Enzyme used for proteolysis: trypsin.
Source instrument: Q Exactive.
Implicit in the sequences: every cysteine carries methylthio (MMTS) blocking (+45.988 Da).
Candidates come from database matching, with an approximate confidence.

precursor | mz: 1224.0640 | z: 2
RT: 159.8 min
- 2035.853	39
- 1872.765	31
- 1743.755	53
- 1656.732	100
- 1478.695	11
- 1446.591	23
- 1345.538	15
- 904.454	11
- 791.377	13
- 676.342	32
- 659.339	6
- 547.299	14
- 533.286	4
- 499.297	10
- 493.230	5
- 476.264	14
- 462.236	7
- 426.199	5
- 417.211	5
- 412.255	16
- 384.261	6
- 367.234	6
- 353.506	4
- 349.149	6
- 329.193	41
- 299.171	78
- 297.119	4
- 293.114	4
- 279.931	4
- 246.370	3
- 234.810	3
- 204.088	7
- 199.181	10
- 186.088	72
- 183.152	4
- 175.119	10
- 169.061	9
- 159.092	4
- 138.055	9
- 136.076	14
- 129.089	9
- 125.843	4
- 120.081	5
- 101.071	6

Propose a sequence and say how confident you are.
GQLIYESPITCEYLDEAFPGR
Probability correct: 0.99
Runners-up: none in contention

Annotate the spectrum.
ion	m/z
y1	175.119
y3	329.193
y4	476.264
y5	547.299
y6	676.342
y7	791.377
y8	904.454
y11	1345.538
y12	1446.591
y15	1743.755
y17	2035.853
b2	186.088
b3	299.171
b4	412.255
b2-NH3	169.061
a4	384.261
internal-YE	293.114
internal-IYES	493.230
imm. Q	101.071
imm. F	120.081
imm. Y	136.076